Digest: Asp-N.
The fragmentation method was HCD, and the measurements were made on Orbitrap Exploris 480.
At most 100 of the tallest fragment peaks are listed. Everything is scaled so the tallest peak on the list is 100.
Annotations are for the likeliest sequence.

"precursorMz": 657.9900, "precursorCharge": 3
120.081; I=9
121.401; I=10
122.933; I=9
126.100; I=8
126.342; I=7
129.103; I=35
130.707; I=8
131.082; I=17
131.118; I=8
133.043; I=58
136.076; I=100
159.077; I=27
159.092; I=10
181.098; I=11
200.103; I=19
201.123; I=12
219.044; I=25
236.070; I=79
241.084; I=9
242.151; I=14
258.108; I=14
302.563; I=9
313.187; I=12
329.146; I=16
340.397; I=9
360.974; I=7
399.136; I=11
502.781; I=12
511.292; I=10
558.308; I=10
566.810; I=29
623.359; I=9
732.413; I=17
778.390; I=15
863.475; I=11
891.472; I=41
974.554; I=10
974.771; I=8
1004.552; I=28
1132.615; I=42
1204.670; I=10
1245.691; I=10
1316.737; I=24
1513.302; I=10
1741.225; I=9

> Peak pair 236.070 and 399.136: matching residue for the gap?
The match is tyrosine (Y): gap 163.066, residue mass 163.063.

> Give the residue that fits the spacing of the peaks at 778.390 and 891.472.
Gap 113.082: leucine or isoleucine (L/I), residue mass 113.084.

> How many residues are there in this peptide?
17 residues in total.

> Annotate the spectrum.
236.07: y2 +C[+57.0215]G | 399.14: y3 +Y | 159.08: b2 +SA | 778.39: b7 | 891.47: b8 +I | 1004.55: b9 +L | 502.78: b9 2+ | 1132.62: b10 +Q | 566.81: b10 2+ | 1245.69: b11 +L | 623.36: b11 2+ | 1316.74: b12 +A | 131.08: a2 | 863.48: a8 | 200.10: AQ internal | 242.15: LQ internal | 258.11: QE internal | 313.19: QLA internal | 329.15: AQE internal | 133.04: imm C(cam) | 136.08: imm Y

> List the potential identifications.
SASVNRYILQLAQEYC[+57.0215]G (0.99)

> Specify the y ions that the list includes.
y2 and y3.

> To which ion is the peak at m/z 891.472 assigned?
The ion b8 gives the peak at m/z 891.472; it corresponds to the first 8 residues (SASVNRYI), charge 1+.

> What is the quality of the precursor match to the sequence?
The mass error is -1.9 ppm, as the calculated m/z is 657.9913.

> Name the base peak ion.
The annotation at m/z 136.076 is imm Y, which stands for the immonium ion of tyrosine.